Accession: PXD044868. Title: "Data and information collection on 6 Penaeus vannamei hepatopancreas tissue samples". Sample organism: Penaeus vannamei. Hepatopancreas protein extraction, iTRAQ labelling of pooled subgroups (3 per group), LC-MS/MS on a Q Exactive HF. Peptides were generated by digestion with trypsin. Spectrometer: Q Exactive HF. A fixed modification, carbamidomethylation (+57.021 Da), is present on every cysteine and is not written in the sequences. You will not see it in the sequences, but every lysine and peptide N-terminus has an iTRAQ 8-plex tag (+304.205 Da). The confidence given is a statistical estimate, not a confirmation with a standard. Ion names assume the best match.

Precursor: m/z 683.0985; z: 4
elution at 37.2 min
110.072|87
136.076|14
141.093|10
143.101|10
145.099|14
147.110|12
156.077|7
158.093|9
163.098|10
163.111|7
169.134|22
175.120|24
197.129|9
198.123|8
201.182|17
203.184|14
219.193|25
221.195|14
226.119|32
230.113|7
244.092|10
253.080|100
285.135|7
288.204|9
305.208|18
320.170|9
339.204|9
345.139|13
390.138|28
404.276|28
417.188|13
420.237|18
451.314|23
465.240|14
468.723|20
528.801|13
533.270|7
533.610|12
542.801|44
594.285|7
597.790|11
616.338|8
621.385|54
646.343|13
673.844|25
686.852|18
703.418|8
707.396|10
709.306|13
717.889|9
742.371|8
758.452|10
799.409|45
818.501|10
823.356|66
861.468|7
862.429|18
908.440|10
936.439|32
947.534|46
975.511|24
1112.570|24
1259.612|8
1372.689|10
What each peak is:
175.12 y1
288.20 y2
621.39 y5
758.45 y6
1259.61 y10
1372.69 y11
686.85 y11++
799.41 y13++
533.27 y13+++
465.24 b1
594.29 b2
709.31 b3
823.36 b4
936.44 b5
158.09 y1-NH3
1112.57 y9-H2O
742.37 y12-NH3++
908.44 a5
339.20 internal-PQL
110.07 H immonium
Proposed peptides:
1. CEDNLPVPQLEDEQHPHVLR | 99%
Modifications: only the fixed ones
Chemical formula: C110[13C]7H185N34[15N]O38S
Calculated mass: 2728.3546 Da
Mass error: +3.8 ppm
Bonds covered: 12 of 19
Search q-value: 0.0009
Source protein: Putative E1b-55kD-associated protein (C7M84_014819, A0A3R7SMF4)
Species: Penaeus vannamei
Stretches of unproven order: P6-V7, P8-Q9, E11-Q14, P16-V18